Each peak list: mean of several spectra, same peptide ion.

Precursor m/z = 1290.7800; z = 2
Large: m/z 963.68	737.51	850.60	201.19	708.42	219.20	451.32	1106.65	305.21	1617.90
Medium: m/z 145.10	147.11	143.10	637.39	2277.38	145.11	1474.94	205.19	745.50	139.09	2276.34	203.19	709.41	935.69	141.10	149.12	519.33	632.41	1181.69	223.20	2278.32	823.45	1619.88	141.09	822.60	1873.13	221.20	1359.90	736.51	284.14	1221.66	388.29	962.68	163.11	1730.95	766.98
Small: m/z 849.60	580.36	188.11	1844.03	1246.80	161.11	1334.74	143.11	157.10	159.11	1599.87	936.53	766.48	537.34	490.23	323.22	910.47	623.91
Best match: [+304.2054]-K[+304.2054]LLPWIDGLLDAGEK[+304.2054] (prob. 99%)
Modifications: an iTRAQ 8-plex tag on the N-terminus, an iTRAQ 8-plex tag on K1 and an iTRAQ 8-plex tag on K15 | Explained intensity: 52% | Cleavages seen: 13 of 14 | Protein: Fructose-bisphosphate aldolase class 2 (fbaA, P0AB71) | Position in protein: 115-129
Ion assignments: 451.32 -> y(1), 580.36 -> y(2), 637.39 -> y(3), 708.42 -> y(4), 823.45 -> y(5), 936.53 -> y(6), 1106.65 -> y(8), 1221.66 -> y(9), 1334.74 -> y(10), 1617.90 -> y(12), 1730.95 -> y(13), 1844.03 -> y(14), 737.51 -> b(1), 850.60 -> b(2), 963.68 -> b(3), 1246.80 -> b(5), 1359.90 -> b(6), 1474.94 -> b(7), 766.48 -> b(8)²⁺, 1873.13 -> b(11), 1599.87 -> y(12)-H2O, 822.60 -> a(2), 935.69 -> a(3), 284.14 -> internal-PW, 305.21 -> whole tag

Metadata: Species of origin: Escherichia coli. Dissociation method: HCD.